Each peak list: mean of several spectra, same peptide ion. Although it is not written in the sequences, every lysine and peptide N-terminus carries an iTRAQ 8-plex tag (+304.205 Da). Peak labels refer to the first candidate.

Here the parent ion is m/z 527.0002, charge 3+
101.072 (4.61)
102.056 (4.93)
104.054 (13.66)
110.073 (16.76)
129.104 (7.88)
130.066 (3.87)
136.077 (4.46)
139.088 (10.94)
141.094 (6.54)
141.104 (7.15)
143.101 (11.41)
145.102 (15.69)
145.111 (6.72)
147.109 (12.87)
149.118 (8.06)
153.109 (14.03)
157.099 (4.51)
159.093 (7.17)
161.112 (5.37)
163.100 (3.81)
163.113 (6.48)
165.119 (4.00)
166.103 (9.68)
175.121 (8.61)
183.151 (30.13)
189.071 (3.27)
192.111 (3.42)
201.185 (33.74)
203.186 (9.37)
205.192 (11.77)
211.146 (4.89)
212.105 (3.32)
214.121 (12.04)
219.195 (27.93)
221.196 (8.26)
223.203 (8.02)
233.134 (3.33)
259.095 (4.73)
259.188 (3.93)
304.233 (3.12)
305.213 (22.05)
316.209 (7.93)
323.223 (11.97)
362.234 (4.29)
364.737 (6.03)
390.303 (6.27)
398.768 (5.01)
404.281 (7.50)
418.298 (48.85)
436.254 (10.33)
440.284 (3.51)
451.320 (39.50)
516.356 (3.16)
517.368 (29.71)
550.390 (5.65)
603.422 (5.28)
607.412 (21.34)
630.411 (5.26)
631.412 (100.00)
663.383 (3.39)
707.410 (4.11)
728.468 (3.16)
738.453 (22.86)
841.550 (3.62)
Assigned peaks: b3 at 631.412 | b1 at 418.298 | y1 at 451.320 | b2 at 517.368 | y4 at 738.453 | tag ion at 305.213 | y3 at 607.412 | imm. M at 104.054 | a1 at 390.303 | y2 at 550.390 | a3 at 603.422 | b5 at 841.550 | b4 at 728.468
Best hit: IVNPIMGVK, high
Modifications: only the fixed ones
Calculated mass: 1577.9788 Da
Backbone bonds with an ion: 8 of 8
From protein: Argininosuccinate synthase (argG, P0A6E4)
Taxon: Escherichia coli

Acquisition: This one is from Escherichia coli. Tandem mass spectra were obtained by HCD.